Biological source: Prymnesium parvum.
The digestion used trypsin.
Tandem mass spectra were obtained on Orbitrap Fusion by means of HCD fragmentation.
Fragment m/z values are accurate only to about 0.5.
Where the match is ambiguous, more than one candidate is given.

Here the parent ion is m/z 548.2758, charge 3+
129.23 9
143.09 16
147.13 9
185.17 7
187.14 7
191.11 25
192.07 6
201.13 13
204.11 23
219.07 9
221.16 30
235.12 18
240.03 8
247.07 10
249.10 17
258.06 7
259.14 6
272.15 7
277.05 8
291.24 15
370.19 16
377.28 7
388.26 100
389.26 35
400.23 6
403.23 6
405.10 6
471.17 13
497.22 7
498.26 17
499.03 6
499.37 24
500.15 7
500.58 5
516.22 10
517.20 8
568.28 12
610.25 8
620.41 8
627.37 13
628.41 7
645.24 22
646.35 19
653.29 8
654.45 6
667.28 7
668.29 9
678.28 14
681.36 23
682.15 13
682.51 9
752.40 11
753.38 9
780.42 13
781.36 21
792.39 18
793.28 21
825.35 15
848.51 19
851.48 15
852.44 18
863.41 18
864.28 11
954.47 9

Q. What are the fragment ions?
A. y1 +K = 147.13, y2 +G = 204.11, y3 +S = 291.24, y4 +P = 388.26, y5 +Q = 516.22, y6 +E = 645.24, y7 +F = 792.39, y8 +A = 863.41, b5 = 610.25, b6 +A = 681.36, b7 +V = 780.42, b8 +A = 851.48, y2-NH3 = 187.14, y4-H2O = 370.19, y5-H2O = 498.26, y6-H2O = 627.37, y4 iso1 = 389.26, y8 iso1 = 864.28

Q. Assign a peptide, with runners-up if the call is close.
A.
1) LPHFDAVAFEQPSGK - 99%

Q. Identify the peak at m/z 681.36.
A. The annotation at m/z 681.36 is b6, which stands for the first 6 residues (LPHFDA), charge 1+.

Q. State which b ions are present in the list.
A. b5, b6, b7 and b8.

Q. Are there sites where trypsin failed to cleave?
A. It has none.

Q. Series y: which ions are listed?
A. y1, y2, y3, y4, y5, y6, y7 and y8.